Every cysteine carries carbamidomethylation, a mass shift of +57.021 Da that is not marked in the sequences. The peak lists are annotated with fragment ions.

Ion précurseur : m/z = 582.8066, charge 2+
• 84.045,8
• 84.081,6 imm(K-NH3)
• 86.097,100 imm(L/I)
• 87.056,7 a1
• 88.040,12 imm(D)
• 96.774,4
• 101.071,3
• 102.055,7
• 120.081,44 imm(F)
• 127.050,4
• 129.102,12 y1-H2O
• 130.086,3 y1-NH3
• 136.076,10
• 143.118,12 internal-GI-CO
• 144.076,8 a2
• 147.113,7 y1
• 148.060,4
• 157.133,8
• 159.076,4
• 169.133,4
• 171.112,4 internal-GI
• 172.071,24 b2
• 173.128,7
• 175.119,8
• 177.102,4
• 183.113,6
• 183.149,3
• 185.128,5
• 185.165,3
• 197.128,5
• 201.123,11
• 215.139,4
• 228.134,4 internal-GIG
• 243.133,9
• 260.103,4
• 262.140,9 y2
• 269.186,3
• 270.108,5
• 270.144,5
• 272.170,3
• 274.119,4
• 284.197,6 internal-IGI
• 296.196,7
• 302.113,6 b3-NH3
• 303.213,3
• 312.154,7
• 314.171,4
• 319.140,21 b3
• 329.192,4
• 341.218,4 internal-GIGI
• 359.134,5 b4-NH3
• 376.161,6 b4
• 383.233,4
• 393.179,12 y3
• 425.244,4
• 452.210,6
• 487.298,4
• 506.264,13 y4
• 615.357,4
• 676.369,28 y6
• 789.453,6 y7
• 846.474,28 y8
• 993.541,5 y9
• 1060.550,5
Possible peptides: {"NGFGIGILMDK": 0.99}
Elemental formula: C52H85N13O15S; Calculated mass: 1163.6009 Da; Precursor error: -1.9 ppm; Backbone bonds with an ion: 8 of 10; Neutral mass: 1163.599 Da; Order not fixed by the main ion series: N1-G2, G6-I7

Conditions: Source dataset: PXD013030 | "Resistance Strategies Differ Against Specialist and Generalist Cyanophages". Recorded for this sample: organism: Synechococcus; treatment: cyanophage infection. The sample was digested using trypsin. Fragmentation: HCD; instrument: Q Exactive.